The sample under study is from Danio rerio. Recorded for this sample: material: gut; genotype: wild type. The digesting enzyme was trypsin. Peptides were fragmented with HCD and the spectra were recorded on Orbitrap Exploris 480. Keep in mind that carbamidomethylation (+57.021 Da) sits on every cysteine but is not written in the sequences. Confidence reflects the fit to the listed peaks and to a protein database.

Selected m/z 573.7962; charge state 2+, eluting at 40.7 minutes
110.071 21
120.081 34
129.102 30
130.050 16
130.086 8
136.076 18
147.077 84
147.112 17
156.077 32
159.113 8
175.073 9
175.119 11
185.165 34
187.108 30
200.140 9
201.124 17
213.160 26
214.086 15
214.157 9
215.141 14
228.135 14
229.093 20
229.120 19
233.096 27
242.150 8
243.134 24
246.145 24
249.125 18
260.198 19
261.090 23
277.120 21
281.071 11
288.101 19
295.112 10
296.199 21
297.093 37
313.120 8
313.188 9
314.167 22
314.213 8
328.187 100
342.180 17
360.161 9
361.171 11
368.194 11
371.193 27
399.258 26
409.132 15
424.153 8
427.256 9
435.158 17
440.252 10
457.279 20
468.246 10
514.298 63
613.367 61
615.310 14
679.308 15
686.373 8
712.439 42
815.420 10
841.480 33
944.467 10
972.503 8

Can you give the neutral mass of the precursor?
1145.578 Da, i.e. (m/z − 1.00728) × 2.

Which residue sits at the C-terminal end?
Lysine, symbol K.

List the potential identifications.
SSMEVVGPNVK
Estimated confidence: near certain, 99%

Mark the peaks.
129.10 y1-H2O, 130.09 y1-NH3, 147.08 a2, 147.11 y1, 175.07 b2, 288.10 b3-H2O, 328.19 internal EVV, 360.16 internal MEV, 368.19 internal VGPN, 435.16 b4, 440.25 y4-NH3, 457.28 y4, 514.30 y5, 613.37 y6, 712.44 y7, 841.48 y8

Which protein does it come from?
3 beta-hydroxysteroid dehydrogenase type 7 isoform X1 (hsd3b7, F1QEV3), residues 127 to 137.

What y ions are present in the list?
y1, y4, y5, y6, y7 and y8.

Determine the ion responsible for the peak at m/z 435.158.
You are looking at b4 at m/z 435.158, which corresponds to the first 4 residues (SSME), charge 1+.

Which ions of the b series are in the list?
b2 and b4.